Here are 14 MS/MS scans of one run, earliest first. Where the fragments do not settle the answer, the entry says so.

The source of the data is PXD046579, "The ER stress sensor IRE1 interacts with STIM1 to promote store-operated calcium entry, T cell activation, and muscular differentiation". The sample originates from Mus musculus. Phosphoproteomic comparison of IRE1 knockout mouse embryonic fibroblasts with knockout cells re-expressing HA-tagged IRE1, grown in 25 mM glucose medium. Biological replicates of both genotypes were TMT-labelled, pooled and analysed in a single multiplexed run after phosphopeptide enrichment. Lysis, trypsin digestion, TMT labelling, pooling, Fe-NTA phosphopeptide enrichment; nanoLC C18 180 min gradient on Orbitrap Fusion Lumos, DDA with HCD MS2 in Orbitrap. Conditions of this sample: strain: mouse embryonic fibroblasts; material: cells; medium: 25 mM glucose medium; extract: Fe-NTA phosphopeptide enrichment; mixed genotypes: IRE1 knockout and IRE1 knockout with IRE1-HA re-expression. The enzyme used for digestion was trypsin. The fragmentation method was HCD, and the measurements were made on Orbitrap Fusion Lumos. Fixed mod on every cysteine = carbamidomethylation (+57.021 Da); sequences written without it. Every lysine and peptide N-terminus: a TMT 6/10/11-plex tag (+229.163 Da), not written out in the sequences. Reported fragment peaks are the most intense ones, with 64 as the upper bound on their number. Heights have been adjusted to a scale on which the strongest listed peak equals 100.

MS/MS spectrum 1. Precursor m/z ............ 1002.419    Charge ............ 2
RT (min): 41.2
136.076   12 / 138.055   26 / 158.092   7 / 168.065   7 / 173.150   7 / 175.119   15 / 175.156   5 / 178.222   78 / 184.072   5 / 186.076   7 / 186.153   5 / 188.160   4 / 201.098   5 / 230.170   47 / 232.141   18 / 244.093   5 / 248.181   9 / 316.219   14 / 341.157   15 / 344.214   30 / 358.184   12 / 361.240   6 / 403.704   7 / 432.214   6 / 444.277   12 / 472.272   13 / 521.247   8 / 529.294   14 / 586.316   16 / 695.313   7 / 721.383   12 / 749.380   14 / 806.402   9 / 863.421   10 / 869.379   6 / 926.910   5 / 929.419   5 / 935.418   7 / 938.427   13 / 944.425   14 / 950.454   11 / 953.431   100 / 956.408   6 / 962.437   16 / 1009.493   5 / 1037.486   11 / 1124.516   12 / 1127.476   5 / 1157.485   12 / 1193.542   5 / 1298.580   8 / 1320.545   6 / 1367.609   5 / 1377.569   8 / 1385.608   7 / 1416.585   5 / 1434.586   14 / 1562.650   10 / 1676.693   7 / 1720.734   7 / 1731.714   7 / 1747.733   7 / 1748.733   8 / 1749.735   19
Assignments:
136.076,imm Y
158.092,y1-NH3+
175.119,y1+
230.170,whole tag
232.141,y2+
316.219,a1+
344.214,b1+
358.184,y4-H3PO4+
444.277,a2+
472.272,b2+
521.247,y5-H3PO4+
529.294,b3+
586.316,b4+
695.313,y7-H3PO4+
721.383,a5+
749.380,b5+
806.402,b6+
863.421,b7+
869.379,y9-H3PO4+
950.454,b8+
953.431,p-H3PO4++
956.408,y10-H3PO4+
1009.493,a9+
1037.486,b9+
1124.516,b10+
1157.485,y13-H3PO4+
1193.542,b11-H2O+
1298.580,b12+
1320.545,y14-H3PO4+
1367.609,b13-H2O+
1377.569,y15-H3PO4+
1385.608,b13+
1434.586,y16-H3PO4+
1562.650,y17-H3PO4+
Putative peptide: NQGGYGGSSSSSSYGS(ph)GR (confident, 98%)
Modified residues: phosphorylation on S16
Share of listed intensity explained: 61%
Measured neutral mass: 2002.823 Da

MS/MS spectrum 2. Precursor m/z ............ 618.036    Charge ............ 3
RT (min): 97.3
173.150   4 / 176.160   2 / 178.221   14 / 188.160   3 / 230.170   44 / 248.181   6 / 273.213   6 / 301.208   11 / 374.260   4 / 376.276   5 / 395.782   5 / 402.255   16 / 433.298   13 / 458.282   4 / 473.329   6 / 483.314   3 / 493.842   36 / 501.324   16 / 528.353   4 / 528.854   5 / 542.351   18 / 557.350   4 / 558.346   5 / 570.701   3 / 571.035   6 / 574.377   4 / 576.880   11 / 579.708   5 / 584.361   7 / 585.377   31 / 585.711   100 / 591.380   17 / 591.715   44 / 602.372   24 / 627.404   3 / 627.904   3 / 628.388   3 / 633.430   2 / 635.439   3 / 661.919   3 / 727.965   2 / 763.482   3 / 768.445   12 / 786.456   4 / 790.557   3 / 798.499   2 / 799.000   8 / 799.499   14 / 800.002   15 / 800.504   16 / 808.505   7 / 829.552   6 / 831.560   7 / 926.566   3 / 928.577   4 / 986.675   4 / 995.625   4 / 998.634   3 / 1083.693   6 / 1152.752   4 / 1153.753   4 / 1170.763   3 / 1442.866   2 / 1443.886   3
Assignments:
230.170,whole tag
273.213,a1+
301.208,b1+
374.260,a2+
376.276,y1+
395.782,y3++
402.255,b2+
433.298,y2+
473.329,a3+
483.314,b3-H2O+
493.842,y5++
501.324,b3+
528.353,y6-H3PO4++
528.854,y6-H3PO4++ iso1
574.377,a4+
576.880,y7-H3PO4++
584.361,b4-H2O+
585.377,p-H3PO4+++
602.372,b4+
627.404,y8-H3PO4++
627.904,y8-H3PO4++ iso1
768.445,b6-H3PO4+
790.557,y3+
986.675,y5+
1152.752,y7-H3PO4+
1153.753,y7-H3PO4+ iso1
Putative peptide: ATVTPS(ph)PVKGK (confident, 99%)
Modified residues: phosphorylation on S6
Share of listed intensity explained: 44%
Measured neutral mass: 1851.086 Da

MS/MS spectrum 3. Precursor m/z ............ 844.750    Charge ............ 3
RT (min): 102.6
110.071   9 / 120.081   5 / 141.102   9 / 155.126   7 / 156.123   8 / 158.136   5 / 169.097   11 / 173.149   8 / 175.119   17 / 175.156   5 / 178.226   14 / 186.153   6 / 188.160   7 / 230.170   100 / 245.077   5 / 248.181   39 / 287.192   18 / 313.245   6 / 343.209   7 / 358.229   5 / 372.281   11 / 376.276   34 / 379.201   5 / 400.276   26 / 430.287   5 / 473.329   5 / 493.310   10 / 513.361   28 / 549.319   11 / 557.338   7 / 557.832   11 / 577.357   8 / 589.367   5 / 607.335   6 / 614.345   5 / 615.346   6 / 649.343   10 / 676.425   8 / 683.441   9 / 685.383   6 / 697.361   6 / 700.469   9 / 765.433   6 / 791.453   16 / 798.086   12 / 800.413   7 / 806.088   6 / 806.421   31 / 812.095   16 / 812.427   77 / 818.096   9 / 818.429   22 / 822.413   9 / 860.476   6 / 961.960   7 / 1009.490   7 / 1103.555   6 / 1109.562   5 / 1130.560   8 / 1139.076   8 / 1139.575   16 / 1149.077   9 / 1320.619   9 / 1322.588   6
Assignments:
230.170,whole tag
287.192,b1+
372.281,a2+
376.276,y1+
400.276,b2+
493.310,y6++
513.361,b3+
549.319,y7-NH3++
557.832,y7++
615.346,y8++
676.425,b4+
683.441,y4-NH3+
700.469,y4+
791.453,b5+
812.095,p-H3PO4+++
822.413,y12-H3PO4++
860.476,b6-H3PO4+
1320.619,b10-H3PO4+
Putative peptide: GLLYDS(ph)SEEDEERPARK (leaning, 65%); GLLYDSS(ph)EEDEERPARK (doubtful, 30%)
Measured neutral mass: 2531.228 Da

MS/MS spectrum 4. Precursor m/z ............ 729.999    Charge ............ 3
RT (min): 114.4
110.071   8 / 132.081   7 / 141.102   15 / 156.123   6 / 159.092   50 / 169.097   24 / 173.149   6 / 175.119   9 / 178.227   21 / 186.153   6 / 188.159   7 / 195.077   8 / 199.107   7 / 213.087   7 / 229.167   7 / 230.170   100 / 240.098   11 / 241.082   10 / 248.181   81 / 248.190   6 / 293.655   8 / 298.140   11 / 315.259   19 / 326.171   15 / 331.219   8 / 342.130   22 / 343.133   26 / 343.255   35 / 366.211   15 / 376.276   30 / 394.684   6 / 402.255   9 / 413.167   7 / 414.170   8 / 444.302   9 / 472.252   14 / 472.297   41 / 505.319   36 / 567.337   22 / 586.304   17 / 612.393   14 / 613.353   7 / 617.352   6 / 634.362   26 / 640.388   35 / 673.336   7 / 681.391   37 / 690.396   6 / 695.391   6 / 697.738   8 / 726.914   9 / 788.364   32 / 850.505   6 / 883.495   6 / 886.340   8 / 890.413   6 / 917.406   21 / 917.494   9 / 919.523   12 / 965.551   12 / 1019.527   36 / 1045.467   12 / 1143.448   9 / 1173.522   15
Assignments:
159.092,imm W
230.170,whole tag
331.219,b1+
366.211,y4++
376.276,y1+
402.255,b2+
505.319,y2+
586.304,b4-H3PO4+
634.362,y3+
673.336,b5-H3PO4+
788.364,b6-H3PO4+
886.340,b6+
917.406,b7-H3PO4+
917.494,y5+
1045.467,b8-H3PO4+
1143.448,b8+
1173.522,b9-H3PO4+
Putative peptide: TAS(ph)DSDEQQWPEEK (fairly confident, 90%); TASDS(ph)DEQQWPEEK (doubtful, 5%)
Modified residues: phosphorylation on S3
Share of listed intensity explained: 37%
Measured neutral mass: 2186.975 Da

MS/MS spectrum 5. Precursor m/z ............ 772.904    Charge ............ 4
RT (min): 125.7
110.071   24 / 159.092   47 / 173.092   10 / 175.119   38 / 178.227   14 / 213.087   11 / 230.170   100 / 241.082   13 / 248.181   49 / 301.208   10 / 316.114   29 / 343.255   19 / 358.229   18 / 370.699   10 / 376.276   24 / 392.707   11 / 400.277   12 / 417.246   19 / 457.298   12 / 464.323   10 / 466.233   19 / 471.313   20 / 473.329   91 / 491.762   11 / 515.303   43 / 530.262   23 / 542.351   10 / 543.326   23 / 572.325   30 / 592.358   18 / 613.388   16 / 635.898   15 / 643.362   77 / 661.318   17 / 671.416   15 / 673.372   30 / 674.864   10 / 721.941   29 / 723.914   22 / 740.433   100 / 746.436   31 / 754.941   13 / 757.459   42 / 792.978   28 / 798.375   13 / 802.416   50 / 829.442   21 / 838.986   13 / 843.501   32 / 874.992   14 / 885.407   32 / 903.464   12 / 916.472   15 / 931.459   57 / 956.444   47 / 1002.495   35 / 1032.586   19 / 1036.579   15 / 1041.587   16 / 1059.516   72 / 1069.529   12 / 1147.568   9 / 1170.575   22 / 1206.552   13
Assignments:
230.170,whole tag
358.229,b1+
376.276,y1+
457.298,b2+
473.329,y2+
542.351,y3-H3PO4+
572.325,b3+
613.388,y4-H3PO4+
635.898,y8-H3PO4++
671.416,y9-H3PO4++
673.372,b4+
721.941,y10-H3PO4++
757.459,y11-H3PO4++
792.978,y12-H3PO4++
802.416,b5+
843.501,y13-H3PO4++
903.464,a6+
931.459,b6+
1002.495,b7+
1059.516,b8+
1206.552,b9+
Putative peptide: QVDTEEAGM(ox)VTAATASNVKAS(ph)PK (confident, 98%)
Modified residues: oxidation on M9 and phosphorylation on S21
Share of listed intensity explained: 42%
Measured neutral mass: 3087.587 Da

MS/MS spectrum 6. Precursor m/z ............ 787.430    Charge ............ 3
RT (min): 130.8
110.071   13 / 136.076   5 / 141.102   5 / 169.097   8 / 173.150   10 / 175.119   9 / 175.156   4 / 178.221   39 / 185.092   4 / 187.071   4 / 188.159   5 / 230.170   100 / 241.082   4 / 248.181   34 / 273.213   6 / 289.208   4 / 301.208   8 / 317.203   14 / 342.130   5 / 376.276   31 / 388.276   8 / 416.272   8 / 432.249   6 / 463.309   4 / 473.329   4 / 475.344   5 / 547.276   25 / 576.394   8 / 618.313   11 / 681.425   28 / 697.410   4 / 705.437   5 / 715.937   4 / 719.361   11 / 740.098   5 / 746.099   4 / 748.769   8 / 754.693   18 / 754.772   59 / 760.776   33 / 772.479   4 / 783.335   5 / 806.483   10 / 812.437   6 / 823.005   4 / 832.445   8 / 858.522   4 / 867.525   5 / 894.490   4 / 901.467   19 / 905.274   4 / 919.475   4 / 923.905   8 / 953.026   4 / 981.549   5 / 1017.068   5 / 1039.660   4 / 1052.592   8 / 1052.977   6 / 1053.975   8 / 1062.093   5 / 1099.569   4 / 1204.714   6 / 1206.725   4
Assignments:
230.170,whole tag
273.213,a1+
301.208,b1+
376.276,y1+
432.249,b2+
475.344,y2+
547.276,b3+
576.394,y3+
618.313,b4+
681.425,y8++
705.437,y4+
715.937,y9-H3PO4++
719.361,b5+
754.772,p-H3PO4+++
772.479,y10-H3PO4++
806.483,y5+
823.005,y11-H3PO4++
832.445,b6+
858.522,y12-H3PO4++
894.490,b13-H3PO4++
901.467,b7-H3PO4+
981.549,y14-H3PO4++
1099.569,b9-H3PO4+
Putative peptide: AMDATLS(ph)PTKTETVK (confident, 98%)
Modified residues: phosphorylation on S7
Share of listed intensity explained: 52%
Measured neutral mass: 2359.268 Da

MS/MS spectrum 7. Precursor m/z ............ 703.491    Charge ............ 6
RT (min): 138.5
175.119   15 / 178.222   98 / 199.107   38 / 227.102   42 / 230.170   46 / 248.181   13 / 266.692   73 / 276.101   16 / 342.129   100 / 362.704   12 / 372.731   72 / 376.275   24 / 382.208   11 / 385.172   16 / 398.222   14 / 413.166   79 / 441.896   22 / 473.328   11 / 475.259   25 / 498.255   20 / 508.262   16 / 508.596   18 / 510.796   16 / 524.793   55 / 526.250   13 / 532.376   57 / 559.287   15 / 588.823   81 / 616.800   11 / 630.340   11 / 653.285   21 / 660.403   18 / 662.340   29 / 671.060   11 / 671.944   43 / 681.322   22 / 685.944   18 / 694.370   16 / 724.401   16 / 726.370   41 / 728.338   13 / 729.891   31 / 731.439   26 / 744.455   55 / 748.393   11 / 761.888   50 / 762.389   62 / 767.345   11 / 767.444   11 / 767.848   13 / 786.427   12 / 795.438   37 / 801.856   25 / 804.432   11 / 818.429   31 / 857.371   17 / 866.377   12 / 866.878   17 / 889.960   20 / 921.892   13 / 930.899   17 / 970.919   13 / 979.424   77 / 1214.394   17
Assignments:
175.119,y1+
199.107,PE-CO internal
227.102,PE internal
230.170,whole tag
266.692,y2++
276.101,QM(ox) internal
342.129,PED internal
362.704,b4++
372.731,y4++
382.208,PGVQ internal
398.222,b5++
413.166,PEDA internal
475.259,b7++
524.793,b8++
526.250,PEDAI internal
532.376,y2+
559.287,y7++
588.823,b9++
616.800,y8++
660.403,b4-CH4SO+
662.340,b10++
681.322,y9++
685.944,y15+++
724.401,b4+
726.370,b11++
731.439,b5-CH4SO+
744.455,y4+
761.888,b12++
762.389,b12++ iso1
767.345,y11++
767.444,a5+
767.848,y11++ iso1
795.438,b5+
801.856,y12-H3PO4++
818.429,b13++
866.377,y13-H3PO4++
866.878,y13-H3PO4++ iso1
930.899,y14-H3PO4++
979.424,y15-H3PO4++
Putative peptide: M(ox)LPHAPGVQM(ox)QAIPEDAIPEES(ph)GDEDEEDPDKR (confident, 99%)
Modified residues: oxidation on M1, oxidation on M10 and phosphorylation on S22
Share of listed intensity explained: 73%
Measured neutral mass: 4214.902 Da

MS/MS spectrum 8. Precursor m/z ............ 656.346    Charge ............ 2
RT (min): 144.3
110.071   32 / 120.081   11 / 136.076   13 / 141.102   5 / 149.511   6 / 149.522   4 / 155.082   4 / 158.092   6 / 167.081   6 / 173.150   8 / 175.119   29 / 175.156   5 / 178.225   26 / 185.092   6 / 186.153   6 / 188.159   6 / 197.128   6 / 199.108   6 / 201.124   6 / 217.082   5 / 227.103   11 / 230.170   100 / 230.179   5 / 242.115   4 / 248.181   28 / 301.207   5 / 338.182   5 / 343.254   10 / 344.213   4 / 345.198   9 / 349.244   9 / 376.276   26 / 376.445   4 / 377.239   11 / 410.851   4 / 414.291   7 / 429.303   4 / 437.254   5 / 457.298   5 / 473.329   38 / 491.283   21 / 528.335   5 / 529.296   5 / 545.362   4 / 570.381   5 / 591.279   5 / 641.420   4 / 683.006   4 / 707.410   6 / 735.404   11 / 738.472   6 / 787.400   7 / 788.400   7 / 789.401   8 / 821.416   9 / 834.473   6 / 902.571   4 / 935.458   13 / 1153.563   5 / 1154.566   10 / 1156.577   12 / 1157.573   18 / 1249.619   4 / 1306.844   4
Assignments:
120.081,imm F
158.092,y1-NH3+
175.119,y1+
230.170,whole tag
349.244,a1+
377.239,b1+
491.283,b2+
707.410,a4+
735.404,b4+
821.416,y7+
834.473,b5+
935.458,y8+
Putative peptide: FNPFVTSDR (leaning, 65%); another sequence or form (doubtful, 35%)
Measured neutral mass: 1310.677 Da

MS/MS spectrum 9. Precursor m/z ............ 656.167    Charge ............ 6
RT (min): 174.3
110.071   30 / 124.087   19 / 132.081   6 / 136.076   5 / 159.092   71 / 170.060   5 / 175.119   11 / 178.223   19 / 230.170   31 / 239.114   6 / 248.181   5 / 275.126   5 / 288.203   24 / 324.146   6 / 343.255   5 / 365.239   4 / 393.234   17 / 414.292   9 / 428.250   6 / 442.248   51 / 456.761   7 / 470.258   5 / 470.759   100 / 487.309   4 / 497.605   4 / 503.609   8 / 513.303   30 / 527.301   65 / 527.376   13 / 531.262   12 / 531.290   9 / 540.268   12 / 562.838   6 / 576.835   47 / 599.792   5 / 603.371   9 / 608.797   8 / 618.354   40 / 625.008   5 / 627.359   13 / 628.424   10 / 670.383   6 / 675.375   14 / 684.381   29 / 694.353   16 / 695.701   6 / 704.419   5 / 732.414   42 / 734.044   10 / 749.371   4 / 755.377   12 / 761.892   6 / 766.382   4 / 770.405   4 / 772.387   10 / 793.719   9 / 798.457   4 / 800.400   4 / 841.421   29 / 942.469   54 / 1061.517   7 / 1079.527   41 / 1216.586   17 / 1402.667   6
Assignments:
110.071,imm H
136.076,imm Y
159.092,imm W
175.119,y1+
230.170,whole tag
239.114,HT internal
275.126,HH internal
288.203,y2+
324.146,WH internal
365.239,a1+
393.234,b1+
487.309,EK internal
531.262,y8-H2O++
531.290,y4+
540.268,y8++
576.835,b8++
599.792,y9-H2O++
603.371,b3+
608.797,y9++
618.354,b9-H2O++
625.008,y12+++
627.359,b9++
675.375,b10-H2O++
684.381,b10++
694.353,y5+
704.419,a4+
732.414,b4+
749.371,y11-H2O++
755.377,y15+++
793.719,y16+++
841.421,y6+
942.469,y7+
1061.517,y8-H2O+
1079.527,y8+
1216.586,y9+
1402.667,y10+
Putative peptide: YPIEHGIITNWDDM(ox)EKIWHHTFYNELR (confident, 98%)
Modified residues: oxidation on M14
Share of listed intensity explained: 61%
Measured neutral mass: 3930.958 Da

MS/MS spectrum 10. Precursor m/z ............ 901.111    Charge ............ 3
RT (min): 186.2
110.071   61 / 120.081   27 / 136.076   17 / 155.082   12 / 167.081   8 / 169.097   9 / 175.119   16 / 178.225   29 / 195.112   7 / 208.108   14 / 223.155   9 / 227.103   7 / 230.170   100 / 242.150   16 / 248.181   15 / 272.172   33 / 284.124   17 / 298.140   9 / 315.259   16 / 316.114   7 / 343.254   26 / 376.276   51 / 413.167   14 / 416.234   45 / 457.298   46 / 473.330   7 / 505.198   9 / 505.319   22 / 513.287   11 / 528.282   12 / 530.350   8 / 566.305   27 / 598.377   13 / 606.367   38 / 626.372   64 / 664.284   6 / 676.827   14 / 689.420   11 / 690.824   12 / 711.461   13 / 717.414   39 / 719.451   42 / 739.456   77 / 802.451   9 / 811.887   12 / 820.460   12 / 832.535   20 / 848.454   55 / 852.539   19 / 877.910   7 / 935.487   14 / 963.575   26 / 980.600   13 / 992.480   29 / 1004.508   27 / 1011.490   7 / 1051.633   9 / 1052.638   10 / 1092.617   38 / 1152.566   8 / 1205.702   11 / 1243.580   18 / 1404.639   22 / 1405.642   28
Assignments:
110.071,imm H
136.076,imm Y
230.170,whole tag
315.259,a1+
343.254,b1+
376.276,y1+
457.298,b2+
505.319,y2+
606.367,y3+
689.420,a4+
717.414,b4+
719.451,y4+
820.460,a5+
832.535,y5+
848.454,b5+
935.487,b6+
963.575,y6+
1004.508,b7-H3PO4+
1092.617,y7+
1205.702,y8+
Putative peptide: INPYMSS(ph)PCHIEMILTEK (confident, 98%)
Modified residues: phosphorylation on S7
Share of listed intensity explained: 47%
Measured neutral mass: 2700.311 Da

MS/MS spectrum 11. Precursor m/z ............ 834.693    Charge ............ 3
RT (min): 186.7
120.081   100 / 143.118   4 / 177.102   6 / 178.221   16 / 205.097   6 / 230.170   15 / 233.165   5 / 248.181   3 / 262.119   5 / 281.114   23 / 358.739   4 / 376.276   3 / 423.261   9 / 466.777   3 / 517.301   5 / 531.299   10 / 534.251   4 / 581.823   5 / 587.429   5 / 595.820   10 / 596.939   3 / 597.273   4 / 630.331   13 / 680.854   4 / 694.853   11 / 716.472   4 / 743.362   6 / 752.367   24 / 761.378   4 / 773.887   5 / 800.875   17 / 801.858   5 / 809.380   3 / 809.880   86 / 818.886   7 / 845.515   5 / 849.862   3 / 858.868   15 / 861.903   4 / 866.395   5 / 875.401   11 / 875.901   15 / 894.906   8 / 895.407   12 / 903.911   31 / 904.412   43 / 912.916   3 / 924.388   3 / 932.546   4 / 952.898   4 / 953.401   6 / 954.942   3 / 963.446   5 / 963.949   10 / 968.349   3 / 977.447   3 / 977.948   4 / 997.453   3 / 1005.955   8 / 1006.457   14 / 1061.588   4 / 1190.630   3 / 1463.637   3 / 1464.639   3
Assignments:
120.081,imm F
177.102,GF-CO internal
205.097,GF internal
230.170,whole tag
262.119,GFG internal
281.114,y2+
358.739,b2++
423.261,b3++
466.777,b4++
531.299,b5++
587.429,b1+
595.820,b6++
630.331,b7-H3PO4++
694.853,b8-H3PO4++
716.472,b2+
752.367,b9-H3PO4++
809.880,b10-H3PO4++
845.515,b3+
849.862,b10-H2O++
858.868,b10++
875.401,b11-H3PO4++
875.901,b11-H3PO4++ iso1
903.911,b12-H3PO4++
904.412,b12-H3PO4++ iso1
924.388,b11++
932.546,b4+
952.898,b12++
953.401,b12++ iso1
977.447,b13-H3PO4++
977.948,b13-H3PO4++ iso1
1005.955,b14-H3PO4++
1006.457,b14-H3PO4++ iso1
1061.588,b5+
1190.630,b6+
Putative peptide: KEESEES(ph)EDDMGFGLFD (confident, 99%)
Modified residues: phosphorylation on S7
Share of listed intensity explained: 76%
Measured neutral mass: 2501.057 Da

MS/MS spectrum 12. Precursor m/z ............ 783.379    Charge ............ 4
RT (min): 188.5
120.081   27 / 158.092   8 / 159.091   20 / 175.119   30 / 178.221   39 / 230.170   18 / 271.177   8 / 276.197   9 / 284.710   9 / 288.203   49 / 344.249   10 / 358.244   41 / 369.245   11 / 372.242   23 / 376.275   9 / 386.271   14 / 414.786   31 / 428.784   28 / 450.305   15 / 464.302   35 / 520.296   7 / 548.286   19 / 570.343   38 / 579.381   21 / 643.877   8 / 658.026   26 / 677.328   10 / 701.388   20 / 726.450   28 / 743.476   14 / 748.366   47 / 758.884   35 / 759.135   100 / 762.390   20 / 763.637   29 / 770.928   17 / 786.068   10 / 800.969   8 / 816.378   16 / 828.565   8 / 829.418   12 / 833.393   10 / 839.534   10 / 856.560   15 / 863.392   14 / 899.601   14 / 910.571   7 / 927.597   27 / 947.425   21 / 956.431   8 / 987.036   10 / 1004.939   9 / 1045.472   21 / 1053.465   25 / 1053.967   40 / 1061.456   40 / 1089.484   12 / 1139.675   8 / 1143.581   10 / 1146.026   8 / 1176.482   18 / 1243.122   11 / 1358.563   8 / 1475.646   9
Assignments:
120.081,imm F
158.092,y1-NH3+
159.091,imm W
175.119,y1+
230.170,whole tag
271.177,y2-NH3+
288.203,y2+
372.242,b4++
386.271,b1+
428.784,b5++
464.302,b6++
548.286,y4+
570.343,b8++
579.381,b3-NH3+
643.877,b9++
658.026,b14+++
677.328,y5+
701.388,b10++
726.450,b4-NH3+
743.476,b4+
748.366,y6+
758.884,p-H3PO4++++
759.135,p-H3PO4++++ iso1
770.928,b11-NH3++
816.378,y13-H3PO4++
828.565,a5+
839.534,b5-NH3+
856.560,b5+
863.392,y7+
899.601,a6+
910.571,b6-NH3+
927.597,b6+
947.425,y15-H3PO4++
1004.939,y16-H3PO4++
1053.465,y17-H3PO4++
1053.967,y17-H3PO4++ iso1
1061.456,y9-H3PO4+
1139.675,b8+
1176.482,y10-H3PO4+
1243.122,b19-H3PO4++
1475.646,y12-H3PO4+
Putative peptide: RPLFLAPDFDRWLDES(ph)DAEMELR (confident, 99%)
Modified residues: phosphorylation on S16
Share of listed intensity explained: 73%
Measured neutral mass: 3129.487 Da

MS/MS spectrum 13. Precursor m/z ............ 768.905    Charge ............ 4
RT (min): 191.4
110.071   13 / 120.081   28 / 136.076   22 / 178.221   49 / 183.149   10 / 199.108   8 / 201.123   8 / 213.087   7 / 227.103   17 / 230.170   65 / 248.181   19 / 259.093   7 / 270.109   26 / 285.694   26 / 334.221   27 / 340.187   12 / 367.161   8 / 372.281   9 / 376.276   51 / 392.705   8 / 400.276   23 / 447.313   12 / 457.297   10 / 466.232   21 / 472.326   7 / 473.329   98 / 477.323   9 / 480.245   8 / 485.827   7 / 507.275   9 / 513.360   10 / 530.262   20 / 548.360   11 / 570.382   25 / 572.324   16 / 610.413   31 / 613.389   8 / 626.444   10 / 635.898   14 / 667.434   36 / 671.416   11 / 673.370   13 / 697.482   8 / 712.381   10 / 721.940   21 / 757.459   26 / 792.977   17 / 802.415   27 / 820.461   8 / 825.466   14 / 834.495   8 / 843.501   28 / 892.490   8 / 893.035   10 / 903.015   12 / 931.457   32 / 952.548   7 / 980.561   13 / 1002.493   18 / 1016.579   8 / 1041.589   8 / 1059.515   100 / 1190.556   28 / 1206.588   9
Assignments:
201.123,VT internal
230.170,whole tag
259.093,EE internal
376.276,y1+
457.297,b2+
473.329,y2+
485.827,y5-H3PO4++
572.324,b3+
613.389,y4-H3PO4+
635.898,y8-H3PO4++
671.416,y9-H3PO4++
673.370,b4+
721.940,y10-H3PO4++
757.459,y11-H3PO4++
792.977,y12-H3PO4++
802.415,b5+
843.501,y13-H3PO4++
892.490,y13++
893.035,y14-H3PO4++
931.457,b6+
1002.493,b7+
1059.515,b8+
1190.556,b9+
Putative peptide: QVDTEEAGMVTAATASNVKAS(ph)PK (confident, 99%)
Modified residues: phosphorylation on S21
Share of listed intensity explained: 50%
Measured neutral mass: 3071.591 Da

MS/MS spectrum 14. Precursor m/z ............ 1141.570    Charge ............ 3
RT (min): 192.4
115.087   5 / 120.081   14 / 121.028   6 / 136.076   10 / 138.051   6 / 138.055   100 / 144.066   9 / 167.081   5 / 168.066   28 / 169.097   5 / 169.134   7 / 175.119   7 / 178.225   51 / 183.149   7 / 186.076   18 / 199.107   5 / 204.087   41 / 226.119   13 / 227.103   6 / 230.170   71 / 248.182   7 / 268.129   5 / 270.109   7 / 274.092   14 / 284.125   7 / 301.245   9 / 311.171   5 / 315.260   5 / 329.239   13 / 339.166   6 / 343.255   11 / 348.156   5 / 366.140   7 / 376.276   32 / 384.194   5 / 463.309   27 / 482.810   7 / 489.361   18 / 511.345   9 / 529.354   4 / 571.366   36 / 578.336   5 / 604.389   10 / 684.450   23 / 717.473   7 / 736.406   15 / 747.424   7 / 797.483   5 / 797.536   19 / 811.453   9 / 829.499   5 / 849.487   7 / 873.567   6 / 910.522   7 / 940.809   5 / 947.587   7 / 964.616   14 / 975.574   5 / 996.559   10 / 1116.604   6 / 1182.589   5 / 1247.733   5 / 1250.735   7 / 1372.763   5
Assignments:
120.081,imm F
136.076,imm Y
230.170,whole tag
301.245,a1+
329.239,b1+
376.276,y1+
463.309,y2+
482.810,b7-H3PO4++
511.345,b3-H2O+
529.354,b3+
578.336,y3+
736.406,y5+
829.499,b14-H3PO4++
849.487,y6+
964.616,b7-H3PO4+
996.559,y7+
Putative peptide: VLSPLRS(ph)PPLLGSES(ph)PYEDFLSADSK (tentative, 55%); VLSPLRS(ph)PPLLGSESPY(ph)EDFLSADSK (doubtful, 15%); VLS(ph)PLRSPPLLGSES(ph)PYEDFLSADSK (doubtful, 10%); another sequence or form (doubtful, 20%)
Measured neutral mass: 3421.688 Da